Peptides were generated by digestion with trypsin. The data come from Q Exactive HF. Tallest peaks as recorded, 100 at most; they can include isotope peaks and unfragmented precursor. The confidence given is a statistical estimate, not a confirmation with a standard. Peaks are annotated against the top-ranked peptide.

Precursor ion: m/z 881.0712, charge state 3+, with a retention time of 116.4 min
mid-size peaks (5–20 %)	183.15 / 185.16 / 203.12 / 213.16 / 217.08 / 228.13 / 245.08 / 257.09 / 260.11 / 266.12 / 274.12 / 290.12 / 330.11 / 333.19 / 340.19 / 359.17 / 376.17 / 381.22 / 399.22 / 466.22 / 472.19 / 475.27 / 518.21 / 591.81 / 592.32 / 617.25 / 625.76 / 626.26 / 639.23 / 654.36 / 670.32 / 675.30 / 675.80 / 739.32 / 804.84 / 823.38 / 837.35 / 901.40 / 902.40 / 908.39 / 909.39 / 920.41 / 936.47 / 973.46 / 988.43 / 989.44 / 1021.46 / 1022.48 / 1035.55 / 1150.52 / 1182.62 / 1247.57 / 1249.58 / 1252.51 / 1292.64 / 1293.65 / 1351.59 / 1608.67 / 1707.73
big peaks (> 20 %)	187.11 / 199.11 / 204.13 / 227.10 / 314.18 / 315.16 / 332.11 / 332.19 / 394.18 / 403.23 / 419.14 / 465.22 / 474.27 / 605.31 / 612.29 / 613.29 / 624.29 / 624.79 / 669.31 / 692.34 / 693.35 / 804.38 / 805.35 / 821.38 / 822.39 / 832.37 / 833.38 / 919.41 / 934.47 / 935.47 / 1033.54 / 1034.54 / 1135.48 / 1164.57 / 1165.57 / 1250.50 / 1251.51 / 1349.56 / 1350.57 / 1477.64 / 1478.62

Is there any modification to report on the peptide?
No, nothing to report.

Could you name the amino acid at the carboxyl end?
Lysine (K)

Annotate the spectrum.
ion	m/z
y2 +GK	204.13
y3 +Q	332.19
y4 +A	403.23
y5 +A	474.27
y6 +M	605.31
y7 +S	692.34
y8 +E	821.38
y9 +I	934.47
y10 +V	1033.54
y11 +M	1164.57
y12 +Q	1292.64
b2 +HQ	266.12
b3 +Q	394.18
b4 +A	465.22
b5 +F	612.29
b6 +G	669.31
b7 +Y	832.37
b8 +S	919.41
b10 +SE	1135.48
b11 +D	1250.50
b11^2	625.76
b12 +V	1349.56
b12^2	675.30
b13 +Q	1477.64
b13^2	739.32
b14 +M	1608.67
b14^2	804.84
b15 +V	1707.73
y2-NH3	187.11
y3-H2O	314.18
y3-NH3	315.16
b3-H2O	376.17
b8-H2O	901.40
b9-H2O	988.43
b11-NH3^2	617.25
a7	804.38
internal-VI-CO	185.16
internal-VI	213.16
internal-SE	217.08
internal-VQ	228.13
internal-ED	245.08
internal-QM	260.11
internal-SMA	290.12
internal-SED	332.11
internal-VQM	359.17
internal-SSED	419.14
y3+i	333.19
b4+i	466.22
y5+i	475.27
b5+i	613.29
b11^2+i	626.26
b6+i	670.32
y7+i	693.35
b14^2+i	805.35
y8+i	822.39
b7+i	833.38
b8+i	920.41
y9+i	935.47
y9+2i	936.47
b9-H2O+i	989.44
y10+i	1034.54
y10+2i	1035.55
y11+i	1165.57
b11+i	1251.51
b11+2i	1252.51
y12+i	1293.65
b12+i	1350.57

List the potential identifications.
HQQAFGYSSEDVQMVIESMAAQGK
Conf.: firm, 99%
Competing matches: n/a

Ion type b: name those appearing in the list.
b2, b3, b4, b5, b6, b7, b8, b10, b11, b12, b13, b14 and b15.

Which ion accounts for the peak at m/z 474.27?
m/z 474.27 is labelled y5, which refers to the last 5 residues (AAQGK), charge 1+.